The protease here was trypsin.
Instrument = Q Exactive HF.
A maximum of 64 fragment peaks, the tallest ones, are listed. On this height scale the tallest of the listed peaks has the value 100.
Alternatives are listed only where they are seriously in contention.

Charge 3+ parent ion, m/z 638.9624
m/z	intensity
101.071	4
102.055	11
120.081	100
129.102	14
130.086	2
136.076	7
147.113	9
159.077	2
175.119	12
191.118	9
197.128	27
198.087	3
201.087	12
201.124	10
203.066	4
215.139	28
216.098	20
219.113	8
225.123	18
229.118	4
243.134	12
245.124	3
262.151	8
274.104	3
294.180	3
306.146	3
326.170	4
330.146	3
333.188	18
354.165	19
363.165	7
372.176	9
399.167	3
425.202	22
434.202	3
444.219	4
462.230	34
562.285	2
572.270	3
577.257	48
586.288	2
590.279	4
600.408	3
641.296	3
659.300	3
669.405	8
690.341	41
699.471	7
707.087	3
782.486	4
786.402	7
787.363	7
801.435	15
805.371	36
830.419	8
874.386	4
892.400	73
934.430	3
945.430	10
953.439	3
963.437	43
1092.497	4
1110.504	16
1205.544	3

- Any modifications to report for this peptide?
  Modifications to report: none.

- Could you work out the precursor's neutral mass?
  With 1.00728 as the proton mass, (m/z − 1.00728) × 3 = 1913.865 Da.

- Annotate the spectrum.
  175.119 [y1], 262.151 [y2], 333.188 [y3], 462.230 [y4], 577.257 [y5], 690.341 [y6], 892.400 [y8], 963.437 [y9], 243.134 [b2], 372.176 [b3], 590.279 [b5], 805.371 [b7], 1110.504 [b10], 245.124 [y2-NH3], 444.219 [y4-H2O], 874.386 [y8-H2O], 945.430 [y9-H2O], 225.123 [b2-H2O], 354.165 [b3-H2O], 425.202 [b4-H2O], 572.270 [b5-H2O], 659.300 [b6-H2O], 787.363 [b7-H2O], 934.430 [b8-H2O], 1092.497 [b10-H2O], 102.055 [a1], 215.139 [a2], 562.285 [a5], 159.077 [AS internal], 191.118 [AF-CO internal], 198.087 [SQ-H2O internal], 201.087 [EA internal], 201.124 [DL-CO internal], 203.066 [SD internal], 216.098 [SQ internal], 219.113 [AF internal], 229.118 [DL internal], 274.104 [ASD internal], 306.146 [AFS internal], 363.165 [FSQ internal], 434.202 [AFSQ internal], 101.071 [Q immonium], 120.081 [F immonium]

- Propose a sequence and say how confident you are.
  1. ELEAFSQFASDLDEASR | 99%

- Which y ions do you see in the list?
  y1, y2, y3, y4, y5, y6, y8 and y9.

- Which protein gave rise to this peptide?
  ATP synthase subunit alpha (atpA, B9L7Y5, Nautilia profundicola), residues 388 to 404.

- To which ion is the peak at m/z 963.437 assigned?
  m/z 963.437 represents y9, namely the last 9 residues (ASDLDEASR), charge 1+.

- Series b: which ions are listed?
  b2, b3, b5, b7 and b10.